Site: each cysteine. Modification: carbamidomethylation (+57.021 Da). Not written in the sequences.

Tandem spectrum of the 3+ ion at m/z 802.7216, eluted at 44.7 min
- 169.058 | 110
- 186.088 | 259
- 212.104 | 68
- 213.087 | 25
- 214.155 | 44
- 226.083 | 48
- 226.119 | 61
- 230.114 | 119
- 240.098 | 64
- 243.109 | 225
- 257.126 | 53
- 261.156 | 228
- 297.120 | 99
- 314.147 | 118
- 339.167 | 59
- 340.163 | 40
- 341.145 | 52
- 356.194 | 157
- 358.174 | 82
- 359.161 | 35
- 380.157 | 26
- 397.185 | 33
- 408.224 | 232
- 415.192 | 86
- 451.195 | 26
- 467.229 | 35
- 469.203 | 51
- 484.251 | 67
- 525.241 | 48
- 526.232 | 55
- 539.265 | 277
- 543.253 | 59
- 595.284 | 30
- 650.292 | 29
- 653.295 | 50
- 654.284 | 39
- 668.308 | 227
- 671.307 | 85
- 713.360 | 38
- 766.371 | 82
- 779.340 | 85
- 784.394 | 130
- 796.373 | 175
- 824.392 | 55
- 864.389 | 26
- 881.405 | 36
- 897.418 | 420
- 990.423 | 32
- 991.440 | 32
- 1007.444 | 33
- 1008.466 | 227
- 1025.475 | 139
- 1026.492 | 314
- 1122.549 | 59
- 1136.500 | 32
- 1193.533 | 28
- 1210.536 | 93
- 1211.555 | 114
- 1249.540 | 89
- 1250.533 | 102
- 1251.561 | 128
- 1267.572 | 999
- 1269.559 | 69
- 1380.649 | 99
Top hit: GQQTQQLNQIGGQQTQEMFNK (99%)
Molecular formula: C99H160N32O36S | Calculated monoisotopic mass: 2405.1394 Da | Error: +1.5 ppm | Bonds covered: 16 of 20 | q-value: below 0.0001 | Organism: Sordaria macrospora | Observed mass: 2405.143 Da | Order taken from the database: G1-Q2, N8-Q9, G12-Q13, N20-K21
Annotated peaks:
261.156,y2
408.224,y3
539.265,y4
668.308,y5
796.373,y6
897.418,y7
1025.475,y8
1210.536,y10
1267.572,y11
1380.649,y12
186.088,b2
314.147,b3
415.192,b4
543.253,b5
671.307,b6
784.394,b7
1026.492,b9
650.292,y5-H2O
779.340,y6-NH3
1007.444,y8-H2O
1136.500,y9-NH3
1193.533,y10-NH3
1250.533,y11-NH3
169.058,b2-NH3
297.120,b3-NH3
397.185,b4-H2O
525.241,b5-H2O
526.232,b5-NH3
653.295,b6-H2O
654.284,b6-NH3
766.371,b7-H2O
881.405,b8-NH3
1122.549,b10-NH3
212.104,internal QT-H2O
230.114,internal QT
243.109,internal NQ
257.126,internal QQ
340.163,internal QQT-H2O
356.194,internal QLN
358.174,internal QQT
484.251,internal QQLN

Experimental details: The sample analysed here came from Sordaria macrospora. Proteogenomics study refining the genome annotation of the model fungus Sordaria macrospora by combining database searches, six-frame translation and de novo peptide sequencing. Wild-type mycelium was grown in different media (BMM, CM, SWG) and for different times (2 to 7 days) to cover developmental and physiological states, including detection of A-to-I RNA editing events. The sample: strain: R19027 (wild type); genotype: wild type; genome: PRJNA391581; material: mycelium; time: 7 days; medium: BMM liquid medium; method: trypsin digestion, pH 8. Cleavage enzyme: trypsin.